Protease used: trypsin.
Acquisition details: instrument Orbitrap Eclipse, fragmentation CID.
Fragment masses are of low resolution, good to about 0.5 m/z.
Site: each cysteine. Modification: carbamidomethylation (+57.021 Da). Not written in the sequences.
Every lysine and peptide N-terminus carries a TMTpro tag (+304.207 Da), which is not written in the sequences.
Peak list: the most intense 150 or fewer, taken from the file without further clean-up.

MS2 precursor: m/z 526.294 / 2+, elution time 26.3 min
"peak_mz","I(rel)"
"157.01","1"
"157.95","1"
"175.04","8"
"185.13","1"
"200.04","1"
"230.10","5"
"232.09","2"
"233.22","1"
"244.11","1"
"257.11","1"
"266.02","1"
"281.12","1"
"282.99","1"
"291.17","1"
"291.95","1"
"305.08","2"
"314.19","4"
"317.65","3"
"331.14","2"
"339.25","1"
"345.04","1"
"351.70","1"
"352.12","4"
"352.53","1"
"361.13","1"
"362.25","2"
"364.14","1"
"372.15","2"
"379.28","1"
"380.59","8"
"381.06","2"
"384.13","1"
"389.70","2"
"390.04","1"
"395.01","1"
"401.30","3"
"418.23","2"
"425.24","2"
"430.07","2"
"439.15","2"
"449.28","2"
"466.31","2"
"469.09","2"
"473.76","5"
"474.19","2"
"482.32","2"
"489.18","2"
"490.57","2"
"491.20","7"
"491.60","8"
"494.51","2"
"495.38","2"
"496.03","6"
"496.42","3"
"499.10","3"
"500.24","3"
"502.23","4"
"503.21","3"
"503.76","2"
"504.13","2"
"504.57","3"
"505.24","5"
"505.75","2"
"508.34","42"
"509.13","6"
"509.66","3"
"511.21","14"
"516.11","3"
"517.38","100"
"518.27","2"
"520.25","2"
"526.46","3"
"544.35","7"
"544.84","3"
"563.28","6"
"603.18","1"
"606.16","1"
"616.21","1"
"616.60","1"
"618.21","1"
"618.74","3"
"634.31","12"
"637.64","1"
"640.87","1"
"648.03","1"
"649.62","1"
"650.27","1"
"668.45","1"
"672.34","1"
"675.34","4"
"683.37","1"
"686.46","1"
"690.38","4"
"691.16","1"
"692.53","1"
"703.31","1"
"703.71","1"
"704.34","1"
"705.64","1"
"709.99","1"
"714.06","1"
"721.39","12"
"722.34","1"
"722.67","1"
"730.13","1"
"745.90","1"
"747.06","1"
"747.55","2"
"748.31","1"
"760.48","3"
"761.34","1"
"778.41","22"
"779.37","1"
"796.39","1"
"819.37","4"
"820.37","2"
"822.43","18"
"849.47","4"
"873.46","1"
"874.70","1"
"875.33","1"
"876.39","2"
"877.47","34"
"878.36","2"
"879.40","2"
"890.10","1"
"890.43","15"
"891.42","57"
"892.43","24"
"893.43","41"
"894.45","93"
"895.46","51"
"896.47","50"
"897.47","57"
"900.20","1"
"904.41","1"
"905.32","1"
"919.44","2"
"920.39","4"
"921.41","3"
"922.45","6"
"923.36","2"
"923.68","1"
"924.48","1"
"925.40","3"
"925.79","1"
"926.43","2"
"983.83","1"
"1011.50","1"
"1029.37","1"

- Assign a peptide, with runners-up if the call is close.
  1. GSNASGVR: 99%

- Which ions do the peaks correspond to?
  175.04 y1, 418.23 y4, 489.18 y5, 690.38 y7, 362.25 b1, 563.28 b3, 634.31 b4, 721.39 b5, 778.41 b6, 877.47 b7, 314.19 y3-NH3, 849.47 a7, 517.38 p-H2O²⁺, 722.34 b5+i, 779.37 b6+i, 878.36 b7+i

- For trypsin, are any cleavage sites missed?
  None present.

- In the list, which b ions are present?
  b1, b3, b4, b5, b6 and b7.

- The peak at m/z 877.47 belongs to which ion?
  It is b7 at m/z 877.47: the first 7 residues (GSNASGV), charge 1+.